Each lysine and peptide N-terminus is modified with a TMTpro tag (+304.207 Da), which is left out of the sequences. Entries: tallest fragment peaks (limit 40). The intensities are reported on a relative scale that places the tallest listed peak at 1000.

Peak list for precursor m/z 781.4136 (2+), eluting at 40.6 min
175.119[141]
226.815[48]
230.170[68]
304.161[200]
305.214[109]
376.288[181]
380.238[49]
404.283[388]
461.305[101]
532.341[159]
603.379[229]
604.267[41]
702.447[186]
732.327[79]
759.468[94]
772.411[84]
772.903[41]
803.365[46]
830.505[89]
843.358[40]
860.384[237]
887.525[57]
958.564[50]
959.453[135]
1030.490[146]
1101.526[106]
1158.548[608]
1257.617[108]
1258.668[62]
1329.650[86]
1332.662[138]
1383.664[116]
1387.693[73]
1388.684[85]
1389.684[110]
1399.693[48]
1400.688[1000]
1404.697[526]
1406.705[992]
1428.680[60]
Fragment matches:
175.12  y1
304.16  y2
604.27  y5
732.33  y7
803.37  y8
860.38  y9
959.45  y10
1030.49  y11
1101.53  y12
1158.55  y13
404.28  b1
461.31  b2
532.34  b3
603.38  b4
702.45  b5
759.47  b6
830.51  b7
887.53  b8
958.56  b9
1258.67  b12
843.36  y9-NH3
376.29  a1
772.41  prec-H2O²⁺
772.90  prec-NH3²⁺
305.21  intact tag
Likeliest peptide: VGAAVGAGAGNEER, 0.99
Chemical formula: C58[13C]7H109N19[15N]2O23 | Monoisotopic mass: 1560.8181 Da | Share of listed intensity explained: 51% | Bond coverage: 11 of 13 | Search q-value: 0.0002 | Precursor neutral mass: 1560.813 Da | Order not shown by the fragments: G10-E12

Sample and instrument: Proteins were proteolysed with trypsin. Instrument of acquisition: Orbitrap Fusion Lumos.